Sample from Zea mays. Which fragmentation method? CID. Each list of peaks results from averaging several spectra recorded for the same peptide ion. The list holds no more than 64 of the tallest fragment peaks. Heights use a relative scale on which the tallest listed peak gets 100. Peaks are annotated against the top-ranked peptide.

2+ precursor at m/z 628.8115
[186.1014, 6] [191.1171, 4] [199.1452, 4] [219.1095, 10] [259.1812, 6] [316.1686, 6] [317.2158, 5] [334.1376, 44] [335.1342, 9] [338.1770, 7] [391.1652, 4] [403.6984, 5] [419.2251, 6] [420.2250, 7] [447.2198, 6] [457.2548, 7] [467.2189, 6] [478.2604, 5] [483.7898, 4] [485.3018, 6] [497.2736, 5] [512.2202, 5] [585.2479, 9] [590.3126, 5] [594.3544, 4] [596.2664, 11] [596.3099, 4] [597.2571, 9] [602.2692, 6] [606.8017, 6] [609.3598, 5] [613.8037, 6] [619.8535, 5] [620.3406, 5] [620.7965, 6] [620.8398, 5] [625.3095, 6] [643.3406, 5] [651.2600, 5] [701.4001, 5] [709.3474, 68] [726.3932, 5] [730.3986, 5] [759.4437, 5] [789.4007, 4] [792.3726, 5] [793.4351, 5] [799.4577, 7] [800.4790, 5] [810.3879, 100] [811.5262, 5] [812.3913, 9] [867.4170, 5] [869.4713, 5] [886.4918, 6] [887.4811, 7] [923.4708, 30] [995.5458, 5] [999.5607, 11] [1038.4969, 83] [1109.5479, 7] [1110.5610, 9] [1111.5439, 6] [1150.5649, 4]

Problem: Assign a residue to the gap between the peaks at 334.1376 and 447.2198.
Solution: The difference is 113.0822, which corresponds to leucine or isoleucine (L/I), residue mass 113.0841.

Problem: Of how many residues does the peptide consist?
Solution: The peptide is 10 residues long.

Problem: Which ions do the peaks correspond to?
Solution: 338.1770 = y2 +YR; 467.2189 = y3 +E; 596.2664 = y4 +E; 709.3474 = y5 +L; 810.3879 = y6 +T; 923.4708 = y7 +L; 1038.4969 = y8 +D; 1109.5479 = y9 +A; 219.1095 = b2 +FA; 334.1376 = b3 +D; 447.2198 = b4 +L; 792.3726 = y6-H2O; 643.3406 = b6-H2O; 191.1171 = a2; 419.2251 = a4; 457.2548 = int. LTLE; 1110.5610 = y9 iso1

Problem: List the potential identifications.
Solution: FADLTLEEYR (confidence 99%)

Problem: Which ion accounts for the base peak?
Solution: m/z 810.3879: y6, the last 6 residues (TLEEYR), charge 1+.

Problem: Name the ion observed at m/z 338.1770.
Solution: Identity of m/z 338.1770: y2 - the last 2 residues (YR), charge 1+.

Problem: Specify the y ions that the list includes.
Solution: y2, y3, y4, y5, y6, y7, y8 and y9.